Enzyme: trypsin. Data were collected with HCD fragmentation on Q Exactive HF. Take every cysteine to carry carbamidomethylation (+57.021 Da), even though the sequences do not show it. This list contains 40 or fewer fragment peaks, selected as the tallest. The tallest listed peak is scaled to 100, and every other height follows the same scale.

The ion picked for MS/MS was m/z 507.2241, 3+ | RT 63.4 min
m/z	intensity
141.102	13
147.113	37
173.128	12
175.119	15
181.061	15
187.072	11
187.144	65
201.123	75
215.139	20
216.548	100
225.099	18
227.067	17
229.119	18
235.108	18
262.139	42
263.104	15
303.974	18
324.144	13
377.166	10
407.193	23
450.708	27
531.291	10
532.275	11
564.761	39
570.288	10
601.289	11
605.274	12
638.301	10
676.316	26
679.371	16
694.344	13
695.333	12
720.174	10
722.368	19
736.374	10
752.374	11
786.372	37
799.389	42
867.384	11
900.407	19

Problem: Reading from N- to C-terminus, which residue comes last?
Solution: K, lysine.

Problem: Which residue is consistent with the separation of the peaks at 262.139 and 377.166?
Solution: The observed gap, 115.027, agrees with the residue mass of aspartate (D), 115.027.

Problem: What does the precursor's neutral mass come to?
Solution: 1518.650 Da. Working: subtract the proton mass 1.00728 from the m/z, then multiply by 3.

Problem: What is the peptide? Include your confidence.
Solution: {"EDFDLSHALDDDK": 0.99}

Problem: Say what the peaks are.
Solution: y1 at 147.113; b2-H2O at 227.067; y2 at 262.139; y3 at 377.166; y7++ at 407.193; y8++ at 450.708; y10++ at 564.761; y5 at 605.274; y11++ at 638.301; y6 at 676.316; y8 at 900.407

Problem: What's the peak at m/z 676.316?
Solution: m/z 676.316 is y6: the last 6 residues (ALDDDK), charge 1+.

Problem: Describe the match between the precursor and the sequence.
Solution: The calculated value is m/z 507.2231, and the resulting error is +2.0 ppm.